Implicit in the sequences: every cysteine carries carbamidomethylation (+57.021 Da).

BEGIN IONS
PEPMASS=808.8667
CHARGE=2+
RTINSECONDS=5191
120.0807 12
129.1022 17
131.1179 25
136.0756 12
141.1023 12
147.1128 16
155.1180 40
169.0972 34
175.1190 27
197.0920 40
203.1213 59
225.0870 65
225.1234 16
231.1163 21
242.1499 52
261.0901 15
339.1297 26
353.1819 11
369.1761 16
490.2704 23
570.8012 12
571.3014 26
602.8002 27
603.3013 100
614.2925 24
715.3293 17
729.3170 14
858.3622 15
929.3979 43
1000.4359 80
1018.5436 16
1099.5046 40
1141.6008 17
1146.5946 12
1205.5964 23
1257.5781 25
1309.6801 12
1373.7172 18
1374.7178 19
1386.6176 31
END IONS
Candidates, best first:
1. VMEGTVAAQ[Deamidated]DEFYR (prob. 0.99)
Formula: C70H105N17O25S
Calculated monoisotopic mass: 1615.7188 Da
Taxon: Homo sapiens
Measured neutral mass: 1615.719 Da
Fragment ions:
Imm-F: 120.0807
Imm-Y: 136.0756
y1: 175.1190
a2: 203.1213
b2: 231.1163
int VAA: 242.1499
y4: 614.2925
y5: 729.3170
y6: 858.3622
y7: 929.3979
y8: 1000.4359
y9: 1099.5046
y11: 1257.5781
y12: 1386.6176

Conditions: Taxon: Homo sapiens. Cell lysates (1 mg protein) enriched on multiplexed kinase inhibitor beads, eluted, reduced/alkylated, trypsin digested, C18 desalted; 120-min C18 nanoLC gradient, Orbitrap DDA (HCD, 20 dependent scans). The sample: strain: MOLM-14; material: cells; genotype: NRAS G12C; extract: multiplexed kinase inhibitor bead enrichment. The peptides come from proteins digested with trypsin. Tandem mass spectra were obtained on Q Exactive HF by means of HCD fragmentation.